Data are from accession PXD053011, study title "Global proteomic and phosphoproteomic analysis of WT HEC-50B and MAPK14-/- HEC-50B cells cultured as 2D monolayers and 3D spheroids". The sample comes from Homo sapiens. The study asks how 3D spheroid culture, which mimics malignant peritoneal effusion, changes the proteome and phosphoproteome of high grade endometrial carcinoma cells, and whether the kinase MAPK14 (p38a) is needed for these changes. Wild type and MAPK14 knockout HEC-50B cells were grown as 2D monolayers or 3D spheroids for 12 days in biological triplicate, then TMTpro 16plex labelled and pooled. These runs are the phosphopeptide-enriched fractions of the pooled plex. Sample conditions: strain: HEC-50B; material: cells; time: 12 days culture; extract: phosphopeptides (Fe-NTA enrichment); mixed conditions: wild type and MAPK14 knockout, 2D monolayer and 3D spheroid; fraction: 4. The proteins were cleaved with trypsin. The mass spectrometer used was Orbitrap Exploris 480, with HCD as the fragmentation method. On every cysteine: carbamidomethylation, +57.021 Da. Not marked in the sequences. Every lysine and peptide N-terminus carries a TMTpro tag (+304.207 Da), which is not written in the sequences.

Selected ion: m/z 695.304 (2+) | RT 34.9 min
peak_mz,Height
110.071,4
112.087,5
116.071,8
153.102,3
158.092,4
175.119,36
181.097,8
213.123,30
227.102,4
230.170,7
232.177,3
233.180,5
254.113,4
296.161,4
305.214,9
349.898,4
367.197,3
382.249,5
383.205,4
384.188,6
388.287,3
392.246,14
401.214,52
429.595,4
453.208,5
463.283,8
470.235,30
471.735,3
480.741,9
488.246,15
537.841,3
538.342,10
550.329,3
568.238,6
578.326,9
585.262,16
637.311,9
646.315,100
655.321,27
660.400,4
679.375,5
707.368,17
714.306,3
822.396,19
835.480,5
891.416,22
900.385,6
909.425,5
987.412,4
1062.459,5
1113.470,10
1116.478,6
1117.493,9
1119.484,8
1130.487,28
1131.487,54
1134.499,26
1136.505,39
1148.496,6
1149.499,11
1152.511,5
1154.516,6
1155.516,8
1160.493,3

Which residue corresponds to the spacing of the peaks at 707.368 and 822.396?
A residue mass of 115.027, that of aspartate (D), matches the observed gap of 115.028.

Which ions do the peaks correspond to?
112.09 R-NH3 immonium, 158.09 y1-NH3+, 175.12 y1+, 227.10 internal PE, 305.21 cleaved tag, 383.21 y3-H2O+, 384.19 y3-NH3+, 392.25 b1+, 401.21 y3+, 470.24 y4-H3PO4+, 550.33 a2+, 578.33 b2+, 585.26 y5-H3PO4+, 646.32 precursor-H3PO4++, 679.38 a3+, 707.37 b3+, 714.31 y6-H3PO4+, 822.40 b4+, 891.42 b5-H3PO4+, 900.39 y7-H3PO4+

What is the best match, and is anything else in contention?
- SWEDS(+79.97)PER, probability 99%

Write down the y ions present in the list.
y1 and y3.

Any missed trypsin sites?
No missed cleavages.

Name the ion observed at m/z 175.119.
The peak at m/z 175.119 is assigned to y1+, which represents the last residue (R), charge 1+.

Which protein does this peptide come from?
Tight junction protein 2 (TJP2, Q9UDY2), residues 170 to 177.